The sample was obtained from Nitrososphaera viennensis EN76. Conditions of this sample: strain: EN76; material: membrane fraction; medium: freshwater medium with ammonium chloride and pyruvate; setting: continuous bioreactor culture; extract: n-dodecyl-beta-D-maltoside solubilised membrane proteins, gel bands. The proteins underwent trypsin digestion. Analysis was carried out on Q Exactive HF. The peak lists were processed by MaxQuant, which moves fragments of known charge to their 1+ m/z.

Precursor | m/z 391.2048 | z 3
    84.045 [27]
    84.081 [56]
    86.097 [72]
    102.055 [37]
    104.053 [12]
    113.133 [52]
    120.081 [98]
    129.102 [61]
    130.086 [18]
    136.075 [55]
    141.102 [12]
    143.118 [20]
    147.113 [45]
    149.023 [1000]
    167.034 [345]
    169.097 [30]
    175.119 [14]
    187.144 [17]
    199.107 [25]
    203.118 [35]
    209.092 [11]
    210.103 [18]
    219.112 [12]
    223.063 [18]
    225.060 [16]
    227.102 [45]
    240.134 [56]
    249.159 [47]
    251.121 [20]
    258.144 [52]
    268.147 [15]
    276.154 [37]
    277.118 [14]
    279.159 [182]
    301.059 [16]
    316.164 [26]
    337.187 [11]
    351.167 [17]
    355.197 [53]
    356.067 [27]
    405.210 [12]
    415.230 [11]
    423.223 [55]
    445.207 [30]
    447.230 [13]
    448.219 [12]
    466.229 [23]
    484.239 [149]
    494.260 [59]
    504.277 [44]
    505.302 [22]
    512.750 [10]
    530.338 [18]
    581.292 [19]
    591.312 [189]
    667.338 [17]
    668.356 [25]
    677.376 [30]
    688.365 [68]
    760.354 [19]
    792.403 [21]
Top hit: KEPEPPAFEK (confidence 99%)
Chemical formula: C54H82N12O17
Monoisotopic mass: 1170.5921 Da
Precursor error: +0.4 ppm
Backbone bonds with an ion: 8 of 9
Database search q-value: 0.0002
Organism: Nitrososphaera viennensis
Neutral mass: 1170.593 Da
Order taken from the database: K1-E2
Peak labels: 147.113 y(1), 276.154 y(2), 423.223 y(3), 494.260 y(4), 591.312 y(5), 688.365 y(6), 258.144 b(2), 355.197 b(3), 484.239 b(4), 581.292 b(5), 129.102 y(1)-H2O, 130.086 y(1)-NH3, 405.210 y(3)-H2O, 240.134 b(2)-H2O, 337.187 b(3)-H2O, 169.097 b(3)-H2O++, 466.229 b(4)-H2O, 316.164 int(PAF), 445.207 int(PAFE), 84.045 imm(E-H2O), 84.081 imm(K-NH3), 102.055 imm(E), 120.081 imm(F)